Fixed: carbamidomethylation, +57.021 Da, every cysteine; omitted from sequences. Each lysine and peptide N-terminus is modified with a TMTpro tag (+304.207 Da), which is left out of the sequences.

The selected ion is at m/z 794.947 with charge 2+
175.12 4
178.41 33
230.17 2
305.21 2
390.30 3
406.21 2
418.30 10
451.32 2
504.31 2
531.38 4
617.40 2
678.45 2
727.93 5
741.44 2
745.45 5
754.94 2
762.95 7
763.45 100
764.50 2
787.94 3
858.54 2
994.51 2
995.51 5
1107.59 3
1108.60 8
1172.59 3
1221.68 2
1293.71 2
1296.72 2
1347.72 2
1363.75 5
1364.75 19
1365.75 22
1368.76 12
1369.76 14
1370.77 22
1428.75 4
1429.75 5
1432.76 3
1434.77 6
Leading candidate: LLFNM(+15.99)AGVTFR (confidence 90%)
Chemical formula: C67[13C]7H118N16[15N]2O18S
Backbone bonds with an ion: 4 of 10
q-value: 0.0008
Assignments: y1 175.12, intact tag 305.21, a1 390.30, y3-NH3 406.21, b1 418.30, b2 531.38, b3 678.45, precursor-CH4SO 2+ 762.95, y9-CH4SO 994.51, y10-CH4SO 1107.59

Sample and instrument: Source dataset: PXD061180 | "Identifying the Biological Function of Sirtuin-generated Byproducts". The sample was obtained from Homo sapiens. Experimental condition: strain: HCT116; material: cell lysate; extract: soluble fraction after 48-58 °C heat gradient; multiplexed treatments: water control, O-acetyl-ADP-ribose, ADP-ribose, nicotinamide, NAD, AMP (1 mM each). Digestion was done with trypsin. The measurements used Orbitrap Fusion Lumos as the mass spectrometer and HCD for fragmentation.